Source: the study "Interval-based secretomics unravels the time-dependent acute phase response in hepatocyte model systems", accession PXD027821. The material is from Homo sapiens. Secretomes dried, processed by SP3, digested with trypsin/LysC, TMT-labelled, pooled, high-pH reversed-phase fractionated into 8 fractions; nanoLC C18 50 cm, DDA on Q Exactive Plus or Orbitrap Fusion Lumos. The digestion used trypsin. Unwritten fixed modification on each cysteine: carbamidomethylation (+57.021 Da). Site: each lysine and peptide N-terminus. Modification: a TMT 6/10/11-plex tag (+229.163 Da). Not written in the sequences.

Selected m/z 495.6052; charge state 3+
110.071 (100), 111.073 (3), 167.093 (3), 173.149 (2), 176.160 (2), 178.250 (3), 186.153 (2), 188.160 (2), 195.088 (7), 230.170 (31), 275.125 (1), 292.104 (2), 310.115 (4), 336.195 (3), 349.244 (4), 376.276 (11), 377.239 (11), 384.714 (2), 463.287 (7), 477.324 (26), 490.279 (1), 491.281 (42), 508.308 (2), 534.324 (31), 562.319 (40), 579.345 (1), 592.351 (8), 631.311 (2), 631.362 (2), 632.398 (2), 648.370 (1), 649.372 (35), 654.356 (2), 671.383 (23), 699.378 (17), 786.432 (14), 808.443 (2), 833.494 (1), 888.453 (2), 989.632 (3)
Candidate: FNAHHGDTK (prob. 99%)
Theoretical neutral mass: 1483.7938 Da
Explained intensity: 92%
Protein: Diphosphomevalonate decarboxylase (MVD, P53602)
Organism: Homo sapiens
Measured neutral mass: 1483.794 Da
Order taken from the database: none
Matched peaks: {"y1 +K": 376.276, "y2 +T": 477.324, "y3 +D": 592.351, "y4 +G": 649.372, "y5 +H": 786.432, "b1 +F": 377.239, "b2 +N": 491.281, "b3 +A": 562.319, "b4 +H": 699.378, "y4-H2O": 631.362, "y5-H2O++": 384.714, "a1": 349.244, "a2": 463.287, "a3": 534.324, "a4": 671.383, "int(HG-CO)": 167.093, "int(HG)": 195.088, "int(HH)": 275.125, "int(HGD)": 310.115, "H immonium": 110.071, "intact tag": 230.170, "H immonium 13C": 111.073}